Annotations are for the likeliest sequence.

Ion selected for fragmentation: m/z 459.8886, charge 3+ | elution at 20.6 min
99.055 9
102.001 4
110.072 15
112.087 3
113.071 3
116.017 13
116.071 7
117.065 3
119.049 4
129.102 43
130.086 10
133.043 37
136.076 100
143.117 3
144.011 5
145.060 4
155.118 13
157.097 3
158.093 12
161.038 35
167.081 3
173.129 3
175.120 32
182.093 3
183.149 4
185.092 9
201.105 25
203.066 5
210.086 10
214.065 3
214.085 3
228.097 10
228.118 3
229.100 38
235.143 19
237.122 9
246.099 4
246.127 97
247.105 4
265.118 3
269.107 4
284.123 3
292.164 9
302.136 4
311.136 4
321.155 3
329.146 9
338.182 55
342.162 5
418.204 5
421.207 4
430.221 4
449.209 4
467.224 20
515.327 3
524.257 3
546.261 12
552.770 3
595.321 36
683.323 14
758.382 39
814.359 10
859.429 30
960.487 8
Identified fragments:
  175.120 y1 +R
  338.182 y2 +Y
  467.224 y3 +E
  595.321 y4 +K
  758.382 y5 +Y
  859.429 y6 +T
  430.221 y6 2+
  960.487 y7 +T
  524.257 y8 2+ +S
  552.770 y9 2+ +G
  158.093 y1-NH3
  321.155 y2-NH3
  449.209 y3-H2O
  421.207 y6-H2O 2+
  133.043 a1
  246.127 a2
  117.065 internal GS-CO
  145.060 internal GS
  237.122 internal TY-CO
  247.105 internal TY-H2O
  265.118 internal TY
  292.164 internal YK
  112.087 imm(R-NH3)
  136.076 imm(Y)
Possible identities:
  C[Carbamidomethyl]IGSTTYKEYR | very strong, 99%
Modified residues: carbamidomethylation on C1; Molecular formula: C59H92N16O20S; Error: +3.3 ppm; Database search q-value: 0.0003; Neutral mass: 1376.644 Da

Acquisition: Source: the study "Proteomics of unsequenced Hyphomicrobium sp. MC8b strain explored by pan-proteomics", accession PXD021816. Source organism: Hyphomicrobium sp. MC8b. Experimental condition: strain: MC8b; material: cells; medium: mineral minimal medium; time: exponential phase; genome: PRJEB40967. Protease for the digest: trypsin. Analysis was carried out on Q Exactive HF.